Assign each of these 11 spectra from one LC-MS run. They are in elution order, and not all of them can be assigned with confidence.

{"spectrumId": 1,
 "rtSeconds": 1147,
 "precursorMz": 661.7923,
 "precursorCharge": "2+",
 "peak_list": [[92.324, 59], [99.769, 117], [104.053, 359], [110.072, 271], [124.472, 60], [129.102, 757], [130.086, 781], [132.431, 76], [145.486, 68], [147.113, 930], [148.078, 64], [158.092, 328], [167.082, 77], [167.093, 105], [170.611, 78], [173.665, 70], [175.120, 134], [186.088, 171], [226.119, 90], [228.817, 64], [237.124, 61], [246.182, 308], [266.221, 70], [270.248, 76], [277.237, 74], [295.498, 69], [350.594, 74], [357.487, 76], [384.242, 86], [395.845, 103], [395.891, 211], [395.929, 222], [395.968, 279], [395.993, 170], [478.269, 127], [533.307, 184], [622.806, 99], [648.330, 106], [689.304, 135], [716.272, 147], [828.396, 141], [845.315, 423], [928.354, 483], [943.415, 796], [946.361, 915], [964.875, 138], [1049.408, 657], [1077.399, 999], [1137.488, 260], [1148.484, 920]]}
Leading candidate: NAGHDAQETMVK with a sodium ion in place of a proton (+21.982 Da) (unlocalised) (confidence 90%)
Measured neutral mass: 1321.570 Da
Fragment ions:
b10+	1077.40
y1+	147.11
b9+	946.36
y8+	943.42
y1-NH3+	130.09
y1-H2O+	129.10
a10+	1049.41
b9-H2O+	928.35
b8+	845.32
imm. M	104.05
a2+	158.09
y2+	246.18
imm. H	110.07
y10+	1137.49
b2+	186.09
y7+	828.40
y4+	478.27

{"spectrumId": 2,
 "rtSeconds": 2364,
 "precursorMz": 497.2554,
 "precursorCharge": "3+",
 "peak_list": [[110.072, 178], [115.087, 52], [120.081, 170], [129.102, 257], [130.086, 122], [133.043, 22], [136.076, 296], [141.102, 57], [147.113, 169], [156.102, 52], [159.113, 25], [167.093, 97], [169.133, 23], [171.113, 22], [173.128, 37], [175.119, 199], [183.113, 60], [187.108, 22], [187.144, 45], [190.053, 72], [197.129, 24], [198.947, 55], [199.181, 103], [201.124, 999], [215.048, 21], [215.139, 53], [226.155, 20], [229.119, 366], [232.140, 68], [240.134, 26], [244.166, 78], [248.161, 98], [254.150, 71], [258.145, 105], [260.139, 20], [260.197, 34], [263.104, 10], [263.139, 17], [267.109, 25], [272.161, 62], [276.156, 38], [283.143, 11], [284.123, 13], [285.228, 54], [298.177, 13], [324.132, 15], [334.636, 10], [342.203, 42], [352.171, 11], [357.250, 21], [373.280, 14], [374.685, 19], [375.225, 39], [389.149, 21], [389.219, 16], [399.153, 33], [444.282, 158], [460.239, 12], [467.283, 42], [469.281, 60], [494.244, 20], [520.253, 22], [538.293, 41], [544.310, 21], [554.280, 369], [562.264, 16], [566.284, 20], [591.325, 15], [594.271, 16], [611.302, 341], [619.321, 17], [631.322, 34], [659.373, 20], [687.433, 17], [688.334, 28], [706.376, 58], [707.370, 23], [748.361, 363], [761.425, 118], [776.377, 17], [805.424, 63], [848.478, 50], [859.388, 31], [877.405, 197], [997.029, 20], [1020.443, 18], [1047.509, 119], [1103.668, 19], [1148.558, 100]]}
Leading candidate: DLLTGLEHGGGAH(cam)R (confidence 70%)
Measured neutral mass: 1488.744 Da
Fragment ions:
a2+	201.12
y5+	554.28
b2+	229.12
y7+	748.36
y6+	611.30
y1+	175.12
y8+	877.41
imm. H	110.07
y10+	1047.51
y11+	1148.56
internal LTG-H2O	254.15
internal LTG	272.16
internal LT	215.14
internal LT-CO	187.14
b3+	342.20
y12++	631.32
y8-H2O+	859.39
internal EH	267.11
internal LT-H2O	197.13
internal GL	171.11
y7++	374.69
y6-NH3+	594.27
internal EHG	324.13
y2-NH3+	352.17

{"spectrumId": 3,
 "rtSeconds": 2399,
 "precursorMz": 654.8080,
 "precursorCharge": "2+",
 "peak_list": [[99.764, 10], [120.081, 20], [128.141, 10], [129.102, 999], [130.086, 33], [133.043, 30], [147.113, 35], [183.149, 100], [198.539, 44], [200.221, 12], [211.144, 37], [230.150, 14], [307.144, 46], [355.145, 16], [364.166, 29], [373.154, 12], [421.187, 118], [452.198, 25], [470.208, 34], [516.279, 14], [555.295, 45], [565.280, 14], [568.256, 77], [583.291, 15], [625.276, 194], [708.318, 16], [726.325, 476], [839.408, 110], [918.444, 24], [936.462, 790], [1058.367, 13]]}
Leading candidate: C(pyrocam)TKPITGFGGC(cam)K (confidence 70%)
Measured neutral mass: 1307.601 Da
Fragment ions:
y1-H2O+	129.10
y9+	936.46
y7+	726.33
y6+	625.28
y4+	421.19
y8+	839.41
internal PI-CO	183.15
y5+	568.26
y2+	307.14
a5+	555.30
internal PI	211.14
y1+	147.11
b4+	470.21
y1-NH3+	130.09
imm. C(cam)	133.04
y3+	364.17
b4-H2O+	452.20
y9-H2O+	918.44
imm. F	120.08
y7-H2O+	708.32
b3-H2O+	355.15
b5+	583.29
internal PITGF	516.28
internal TK	230.15
b5-H2O+	565.28
b3+	373.15

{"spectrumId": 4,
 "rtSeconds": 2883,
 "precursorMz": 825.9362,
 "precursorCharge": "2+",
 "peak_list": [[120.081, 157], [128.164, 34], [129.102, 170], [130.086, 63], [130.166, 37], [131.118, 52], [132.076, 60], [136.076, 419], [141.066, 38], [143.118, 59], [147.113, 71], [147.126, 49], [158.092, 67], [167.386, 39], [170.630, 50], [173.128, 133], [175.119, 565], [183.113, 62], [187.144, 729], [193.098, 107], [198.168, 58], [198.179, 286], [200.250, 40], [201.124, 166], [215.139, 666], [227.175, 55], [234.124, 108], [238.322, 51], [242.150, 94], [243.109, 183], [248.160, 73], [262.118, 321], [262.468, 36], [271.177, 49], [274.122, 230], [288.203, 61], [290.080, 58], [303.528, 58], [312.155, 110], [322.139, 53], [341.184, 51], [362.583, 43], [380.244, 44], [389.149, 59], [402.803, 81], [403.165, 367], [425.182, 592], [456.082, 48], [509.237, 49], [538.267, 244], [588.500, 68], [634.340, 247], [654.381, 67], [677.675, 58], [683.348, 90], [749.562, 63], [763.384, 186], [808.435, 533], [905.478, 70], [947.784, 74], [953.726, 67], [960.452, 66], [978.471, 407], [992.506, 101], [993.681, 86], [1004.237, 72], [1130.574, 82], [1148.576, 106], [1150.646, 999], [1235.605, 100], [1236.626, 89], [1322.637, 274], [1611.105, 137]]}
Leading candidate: TLLSSGLSQEGSLETK via the M+1 peak (confidence 99%)
Matched intensity: 29%; Measured neutral mass: 1649.858 Da (M+1 peak)
Fragment ions:
a2+	187.14
b2+	215.14
y9+	978.47
y13+	1322.64
y6+	634.34
y7+	763.38
y1-H2O+	129.10
y11+	1148.58
y12+	1235.61
y11-H2O+	1130.57
y2+	248.16
y1+	147.11
b7-H2O+	654.38
y9-H2O+	960.45
y1-NH3+	130.09

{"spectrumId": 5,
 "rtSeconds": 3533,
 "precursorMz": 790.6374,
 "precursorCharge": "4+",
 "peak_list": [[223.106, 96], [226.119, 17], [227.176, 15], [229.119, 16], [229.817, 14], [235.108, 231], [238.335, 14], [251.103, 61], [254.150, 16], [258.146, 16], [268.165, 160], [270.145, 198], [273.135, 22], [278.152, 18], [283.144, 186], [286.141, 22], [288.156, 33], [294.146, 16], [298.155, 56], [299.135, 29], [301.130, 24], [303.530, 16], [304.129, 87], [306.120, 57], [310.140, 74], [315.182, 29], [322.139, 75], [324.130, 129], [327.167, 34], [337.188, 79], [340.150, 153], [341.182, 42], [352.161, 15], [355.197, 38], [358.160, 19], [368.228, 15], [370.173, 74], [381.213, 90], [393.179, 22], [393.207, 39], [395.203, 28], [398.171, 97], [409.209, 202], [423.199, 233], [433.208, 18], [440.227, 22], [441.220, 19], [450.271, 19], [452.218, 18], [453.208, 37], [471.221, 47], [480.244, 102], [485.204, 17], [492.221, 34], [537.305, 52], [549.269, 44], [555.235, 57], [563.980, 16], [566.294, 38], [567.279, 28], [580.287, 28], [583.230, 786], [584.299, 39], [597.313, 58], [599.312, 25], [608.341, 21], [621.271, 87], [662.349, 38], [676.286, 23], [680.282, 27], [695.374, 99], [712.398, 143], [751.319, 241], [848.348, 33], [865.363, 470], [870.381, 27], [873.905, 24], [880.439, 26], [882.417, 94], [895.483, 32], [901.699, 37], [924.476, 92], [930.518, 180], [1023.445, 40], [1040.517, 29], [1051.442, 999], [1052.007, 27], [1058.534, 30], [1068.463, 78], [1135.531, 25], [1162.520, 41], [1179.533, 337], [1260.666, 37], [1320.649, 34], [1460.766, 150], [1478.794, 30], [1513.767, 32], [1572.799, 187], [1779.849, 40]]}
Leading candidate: HGEVC(cam)PANWKPNSATIKPDPVASLSYFSS (confidence 90%)
Precursor error: +2.3 ppm; Matched intensity: 66%; Measured neutral mass: 3158.520 Da
Fragment ions:
b9+	1051.44
b5+	583.23
b8+	865.36
b10+	1179.53
b7+	751.32
b4+	423.20
internal FS	235.11
internal PDPV	409.21
internal SLS-H2O	270.15
internal PVA	268.17
y3+	340.15
b3+	324.13
internal PDPVA	480.24
internal SYF	398.17
internal SY-CO	223.11
y3-H2O+	322.14
internal PDP	310.14
internal PNSA	370.17
internal SY	251.10
internal PANWK	597.31
b3-H2O+	306.12
a5+	555.24
internal PNSAT	471.22
internal KPD	341.18
b10-NH3+	1162.52
a9+	1023.45
internal PVAS	355.20
b25-NH3++	1320.65
internal SLS	288.16
internal WK	315.18
internal PNS	299.14
a4+	395.20
internal PDPVAS	567.28
b19++	1052.01
b6+	680.28
internal NW	301.13
internal NW-CO	273.14
internal GEV	286.14
y4-H2O+	485.20
internal EV	229.12
internal VAS	258.15

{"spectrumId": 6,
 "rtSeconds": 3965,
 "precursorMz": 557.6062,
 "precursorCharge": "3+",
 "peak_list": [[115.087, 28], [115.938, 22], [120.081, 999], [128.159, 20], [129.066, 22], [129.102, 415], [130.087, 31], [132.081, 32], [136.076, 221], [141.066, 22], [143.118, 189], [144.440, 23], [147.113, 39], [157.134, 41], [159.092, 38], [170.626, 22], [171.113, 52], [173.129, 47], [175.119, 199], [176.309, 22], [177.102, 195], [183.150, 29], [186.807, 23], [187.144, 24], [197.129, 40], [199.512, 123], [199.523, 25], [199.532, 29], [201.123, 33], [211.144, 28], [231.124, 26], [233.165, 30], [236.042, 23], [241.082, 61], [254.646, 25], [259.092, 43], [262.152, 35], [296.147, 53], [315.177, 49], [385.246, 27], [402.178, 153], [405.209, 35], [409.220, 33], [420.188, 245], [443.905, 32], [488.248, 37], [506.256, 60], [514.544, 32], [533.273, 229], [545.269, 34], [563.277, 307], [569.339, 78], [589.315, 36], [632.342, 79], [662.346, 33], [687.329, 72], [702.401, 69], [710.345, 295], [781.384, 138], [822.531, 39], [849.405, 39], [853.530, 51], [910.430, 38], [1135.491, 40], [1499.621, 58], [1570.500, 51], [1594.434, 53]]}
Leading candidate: (cam)-FSQIVEEAFGTTER (confidence 75%)
Measured neutral mass: 1669.797 Da
Fragment ions:
imm. F	120.08
y5+	563.28
y6+	710.35
b3+	420.19
b4+	533.27
y1+	175.12
a1+	177.10
b3-H2O+	402.18
y7+	781.38
b5+	632.34
internal EE-H2O	241.08
y4+	506.26
internal EE	259.09
y8+	910.43
y4-H2O+	488.25
y3+	405.21
y5-H2O+	545.27

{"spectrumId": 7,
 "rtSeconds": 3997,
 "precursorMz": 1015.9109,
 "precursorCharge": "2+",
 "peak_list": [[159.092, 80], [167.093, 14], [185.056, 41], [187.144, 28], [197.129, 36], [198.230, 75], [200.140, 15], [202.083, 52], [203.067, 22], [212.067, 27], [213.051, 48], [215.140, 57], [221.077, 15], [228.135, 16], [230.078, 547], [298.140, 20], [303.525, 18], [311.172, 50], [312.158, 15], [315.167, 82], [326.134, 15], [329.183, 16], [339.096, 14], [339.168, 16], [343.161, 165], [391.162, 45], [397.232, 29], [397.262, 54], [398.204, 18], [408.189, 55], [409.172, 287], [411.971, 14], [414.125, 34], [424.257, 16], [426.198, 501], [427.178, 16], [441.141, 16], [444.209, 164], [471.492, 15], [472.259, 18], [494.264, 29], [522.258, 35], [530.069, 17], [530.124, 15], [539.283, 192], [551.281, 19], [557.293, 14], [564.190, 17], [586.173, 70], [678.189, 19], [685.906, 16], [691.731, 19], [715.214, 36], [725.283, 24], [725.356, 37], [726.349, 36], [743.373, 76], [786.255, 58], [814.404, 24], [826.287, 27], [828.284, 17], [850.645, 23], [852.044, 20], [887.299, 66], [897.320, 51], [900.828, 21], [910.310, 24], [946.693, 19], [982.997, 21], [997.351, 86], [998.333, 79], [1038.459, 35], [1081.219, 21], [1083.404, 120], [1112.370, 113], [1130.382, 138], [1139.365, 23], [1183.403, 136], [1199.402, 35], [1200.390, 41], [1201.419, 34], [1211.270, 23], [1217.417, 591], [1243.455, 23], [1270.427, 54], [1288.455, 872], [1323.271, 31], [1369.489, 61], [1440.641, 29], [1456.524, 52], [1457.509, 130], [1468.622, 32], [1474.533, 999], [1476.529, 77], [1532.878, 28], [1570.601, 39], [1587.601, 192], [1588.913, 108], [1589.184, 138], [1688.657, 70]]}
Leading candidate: DNLTLWASDQTAEGDGNDS with a sodium ion in place of a proton (+21.982 Da); the site is not settled (confidence 90%)
Measured neutral mass: 2029.807 Da
Fragment ions:
y14+	1474.53
y13+	1288.46
y12+	1217.42
b2+	230.08
b4-H2O+	426.20
b5-H2O+	539.28
b3+	343.16
b4+	444.21
y11+	1130.38
y14-NH3+	1457.51
y11-H2O+	1112.37
y10-H2O+	997.35
a3+	315.17
imm. W	159.09
y10-NH3+	998.33
b6+	743.37
y16+	1688.66
y6+	586.17
y9+	887.30
y8+	786.26
internal LT	215.14
a2+	202.08
y14-H2O+	1456.52
internal NLT-H2O	311.17
b2-NH3+	213.05
internal SD-H2O	185.06
y12-NH3+	1200.39
y15-NH3+	1570.60
b6-H2O+	725.36
internal LT-H2O	197.13
b6-NH3+	726.35
y7+	715.21
y12-H2O+	1199.40
y4+	414.13
internal LT-CO	187.14
b2-H2O+	212.07
b7+	814.40
internal SD	203.07
internal TLWA	472.26
b4-NH3+	427.18
internal NL	228.14
internal NLT	329.18
b3-NH3+	326.13
internal NL-CO	200.14
b5+	557.29

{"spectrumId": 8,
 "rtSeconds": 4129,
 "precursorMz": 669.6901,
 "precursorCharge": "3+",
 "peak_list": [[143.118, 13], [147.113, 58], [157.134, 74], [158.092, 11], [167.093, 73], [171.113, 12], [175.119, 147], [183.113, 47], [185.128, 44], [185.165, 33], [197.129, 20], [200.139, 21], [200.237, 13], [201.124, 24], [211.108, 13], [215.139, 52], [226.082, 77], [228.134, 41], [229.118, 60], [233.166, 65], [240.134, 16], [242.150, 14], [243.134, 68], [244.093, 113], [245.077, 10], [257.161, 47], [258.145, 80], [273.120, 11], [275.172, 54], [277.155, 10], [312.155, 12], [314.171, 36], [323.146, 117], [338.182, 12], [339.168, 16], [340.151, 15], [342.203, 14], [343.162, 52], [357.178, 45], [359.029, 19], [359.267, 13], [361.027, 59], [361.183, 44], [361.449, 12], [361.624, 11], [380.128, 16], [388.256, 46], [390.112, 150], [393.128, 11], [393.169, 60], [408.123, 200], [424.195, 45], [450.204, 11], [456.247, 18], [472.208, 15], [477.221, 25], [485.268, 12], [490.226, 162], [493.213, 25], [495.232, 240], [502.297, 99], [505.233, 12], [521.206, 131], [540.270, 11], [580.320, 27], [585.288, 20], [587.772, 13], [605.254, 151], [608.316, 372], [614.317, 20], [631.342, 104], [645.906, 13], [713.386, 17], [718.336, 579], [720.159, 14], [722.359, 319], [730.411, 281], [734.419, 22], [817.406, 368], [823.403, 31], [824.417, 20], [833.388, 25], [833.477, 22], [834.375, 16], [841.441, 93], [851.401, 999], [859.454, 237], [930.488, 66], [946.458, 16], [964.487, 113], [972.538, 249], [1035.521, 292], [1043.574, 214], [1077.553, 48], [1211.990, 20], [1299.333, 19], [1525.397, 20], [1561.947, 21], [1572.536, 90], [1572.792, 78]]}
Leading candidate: (cam)-HQTALNELALEVENLQK (confidence 65%); alternatively H(cam)QTALNELALEVENLQK (confidence 5%)
Too few site-determining ions to place the modification firmly.
Measured neutral mass: 2006.048 Da
Fragment ions (best match):
b7+	851.40
b5+	608.32
b6+	722.36
b9+	1035.52
y6+	730.41
y8+	972.54
b4+	495.23
y7+	859.45
y9+	1043.57
b2+	323.15
b8+	964.49
internal NE	244.09
y5+	631.34
y4+	502.30
y7-H2O+	841.44
y2-NH3+	258.15
internal NE-H2O	226.08
internal AL-CO	157.13
a1+	167.09
internal EL	243.13
internal EV	229.12
y1+	147.11
y2+	275.17
internal EL-CO	215.14
internal VEN	343.16
y2-H2O+	257.16
y3+	388.26
b3+	424.20
internal LNE	357.18
internal AL	185.13
internal LN	228.13
internal ELA	314.17
a7+	823.40
a5+	580.32
b7-H2O+	833.39
b4-H2O+	477.22
internal EV-CO	201.12
internal LN-CO	200.14
y5-NH3+	614.32
internal VENL	456.25
y6-NH3+	713.39
internal LNE-H2O	339.17
b7-NH3+	834.38
internal EVEN	472.21
internal LEV	342.20
internal LQ	242.15
internal EV-H2O	211.11
y4-NH3+	485.27

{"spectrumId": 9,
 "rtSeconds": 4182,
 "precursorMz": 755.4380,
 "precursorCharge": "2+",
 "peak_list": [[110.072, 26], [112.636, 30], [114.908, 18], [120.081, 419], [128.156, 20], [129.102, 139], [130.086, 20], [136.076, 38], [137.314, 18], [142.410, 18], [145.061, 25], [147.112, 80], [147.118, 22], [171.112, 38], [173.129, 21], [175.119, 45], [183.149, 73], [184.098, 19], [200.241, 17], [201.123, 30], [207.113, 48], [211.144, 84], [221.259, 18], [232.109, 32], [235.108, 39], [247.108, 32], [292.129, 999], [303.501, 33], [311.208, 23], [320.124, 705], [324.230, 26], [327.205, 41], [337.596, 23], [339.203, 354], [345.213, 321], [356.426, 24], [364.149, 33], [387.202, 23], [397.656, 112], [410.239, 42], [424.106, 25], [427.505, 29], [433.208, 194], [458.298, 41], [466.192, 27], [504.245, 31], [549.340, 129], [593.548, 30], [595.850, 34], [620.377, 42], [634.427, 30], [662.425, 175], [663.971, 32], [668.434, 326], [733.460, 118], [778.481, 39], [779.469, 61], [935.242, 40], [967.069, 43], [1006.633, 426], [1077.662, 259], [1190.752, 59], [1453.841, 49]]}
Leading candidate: (cam)-DFIAPIQPIIPTK (confidence 60%)
Measured neutral mass: 1508.861 Da
Fragment ions:
a2+	292.13
b2+	320.12
y9+	1006.63
imm. F	120.08
internal PIQ	339.20
y6+	668.43
y3+	345.21
y10+	1077.66
b3+	433.21
internal PIQPII	662.43
y1-H2O+	129.10
internal PIQPI	549.34
internal PI	211.14
y1+	147.11
internal PI-CO	183.15
y7-NH3+	779.47
y11+	1190.75
internal APIQ	410.24
y3-H2O+	327.21
y4+	458.30
y7-H2O+	778.48
b4+	504.25
internal PII	324.23
a1+	145.06
y1-NH3+	130.09

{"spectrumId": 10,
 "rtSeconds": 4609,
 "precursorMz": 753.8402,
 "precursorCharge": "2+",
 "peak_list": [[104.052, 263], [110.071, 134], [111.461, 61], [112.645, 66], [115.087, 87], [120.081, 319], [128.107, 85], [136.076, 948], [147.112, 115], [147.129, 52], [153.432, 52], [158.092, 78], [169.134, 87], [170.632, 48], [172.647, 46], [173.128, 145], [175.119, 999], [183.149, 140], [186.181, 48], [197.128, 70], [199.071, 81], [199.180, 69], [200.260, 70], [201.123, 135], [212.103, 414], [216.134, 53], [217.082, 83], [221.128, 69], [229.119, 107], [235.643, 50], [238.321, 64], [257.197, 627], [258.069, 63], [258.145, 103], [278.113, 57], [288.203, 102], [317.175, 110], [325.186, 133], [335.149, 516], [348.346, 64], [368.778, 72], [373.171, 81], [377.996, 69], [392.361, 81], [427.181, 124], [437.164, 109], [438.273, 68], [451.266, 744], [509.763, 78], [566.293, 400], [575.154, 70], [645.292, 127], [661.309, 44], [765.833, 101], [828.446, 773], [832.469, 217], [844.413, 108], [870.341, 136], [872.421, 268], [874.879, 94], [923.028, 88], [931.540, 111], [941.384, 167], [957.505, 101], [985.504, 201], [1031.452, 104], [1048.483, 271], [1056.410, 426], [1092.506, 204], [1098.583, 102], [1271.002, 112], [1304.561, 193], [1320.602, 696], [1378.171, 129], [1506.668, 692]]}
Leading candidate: ADLDEFIDDYLR with a sodium ion in place of a proton (+21.982 Da) (unlocalised) (confidence 90%)
Measured neutral mass: 1505.666 Da
Fragment ions:
y1+	175.12
imm. Y	136.08
y3+	451.27
y10+	1320.60
precursor+	1506.67
b9+	1056.41
y4+	566.29
imm. F	120.08
y8+	1092.51
b8+	941.38
y2+	288.20
y1-NH3+	158.09

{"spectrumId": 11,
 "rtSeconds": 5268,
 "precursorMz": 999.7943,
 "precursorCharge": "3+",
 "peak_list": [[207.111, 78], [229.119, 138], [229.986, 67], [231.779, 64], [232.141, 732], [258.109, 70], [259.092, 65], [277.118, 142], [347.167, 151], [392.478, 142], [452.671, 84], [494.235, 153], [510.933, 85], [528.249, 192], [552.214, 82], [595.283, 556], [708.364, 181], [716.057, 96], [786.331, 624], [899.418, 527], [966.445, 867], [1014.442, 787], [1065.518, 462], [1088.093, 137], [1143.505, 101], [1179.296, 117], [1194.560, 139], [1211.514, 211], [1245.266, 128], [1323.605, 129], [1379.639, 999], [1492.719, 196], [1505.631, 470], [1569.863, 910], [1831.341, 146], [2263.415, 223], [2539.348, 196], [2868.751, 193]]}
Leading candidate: M(ox)IIGD(-h2o)EELDQSFELGQEVEELTFDGR (confidence 55%); alternatively M(ox)IIGDE(-h2o)ELDQSFELGQEVEELTFDGR (confidence 15%); alternatively M(ox)IIGDEE(-h2o)LDQSFELGQEVEELTFDGR (confidence 15%)
Too few site-determining ions to place the modification firmly.
Measured neutral mass: 2996.361 Da
Fragment ions (best match):
y12+	1379.64
y8+	966.45
b9+	1014.44
y2+	232.14
b7+	786.33
y5+	595.28
b8+	899.42
b13+	1505.63
y9+	1065.52
b11-H2O+	1211.51
y13+	1492.72
b5+	528.25
y6+	708.36
y4+	494.24
y3+	347.17
internal FE	277.12
y10+	1194.56
internal LD	229.12
internal QE	258.11
internal EE	259.09

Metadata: The specimen is from Schistosoma mansoni. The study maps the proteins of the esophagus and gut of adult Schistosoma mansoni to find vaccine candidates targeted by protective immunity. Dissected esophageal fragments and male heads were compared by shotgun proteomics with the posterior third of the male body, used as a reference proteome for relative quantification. The sample: material: esophageal fragment; time: adult, 45 days after mouse infection. Digestion enzyme: trypsin.